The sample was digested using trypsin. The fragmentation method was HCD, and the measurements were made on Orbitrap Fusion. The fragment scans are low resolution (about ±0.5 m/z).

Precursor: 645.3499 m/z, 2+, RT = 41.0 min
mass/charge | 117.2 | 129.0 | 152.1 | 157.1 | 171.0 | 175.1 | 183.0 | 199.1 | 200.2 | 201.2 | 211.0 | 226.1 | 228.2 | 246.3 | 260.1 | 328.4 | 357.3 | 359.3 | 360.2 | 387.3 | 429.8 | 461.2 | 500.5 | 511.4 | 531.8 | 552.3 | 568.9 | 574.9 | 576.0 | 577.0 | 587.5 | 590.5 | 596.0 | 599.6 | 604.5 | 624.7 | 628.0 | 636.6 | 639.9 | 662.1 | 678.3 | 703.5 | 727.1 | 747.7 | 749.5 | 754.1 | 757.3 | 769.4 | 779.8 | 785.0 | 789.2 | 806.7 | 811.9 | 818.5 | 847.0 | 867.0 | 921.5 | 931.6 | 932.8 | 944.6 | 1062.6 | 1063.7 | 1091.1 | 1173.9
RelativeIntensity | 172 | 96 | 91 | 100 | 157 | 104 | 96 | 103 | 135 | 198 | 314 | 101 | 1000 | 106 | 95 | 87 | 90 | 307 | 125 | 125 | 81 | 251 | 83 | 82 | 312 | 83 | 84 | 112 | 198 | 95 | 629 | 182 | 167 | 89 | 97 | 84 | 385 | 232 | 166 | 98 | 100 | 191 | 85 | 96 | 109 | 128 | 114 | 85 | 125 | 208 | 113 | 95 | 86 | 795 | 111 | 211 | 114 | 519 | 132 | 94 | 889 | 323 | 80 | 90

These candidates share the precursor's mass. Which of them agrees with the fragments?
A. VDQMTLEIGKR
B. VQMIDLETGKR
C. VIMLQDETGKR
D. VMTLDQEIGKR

Choice B (VQMIDLETGKR).

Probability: 0.99
Peaks accounted for: y1 at 175.1, a2 at 200.2, b2 at 228.2, b3 at 359.3, y9^2+ at 531.8, b5 at 587.5, y5 at 590.5, y10^2+ at 596.0, parent-H2O^2+ at 636.6, y6 at 703.5, y7 at 818.5, y8 at 931.6, y8 isotope at 932.8, y9 at 1062.6, y9 isotope at 1063.7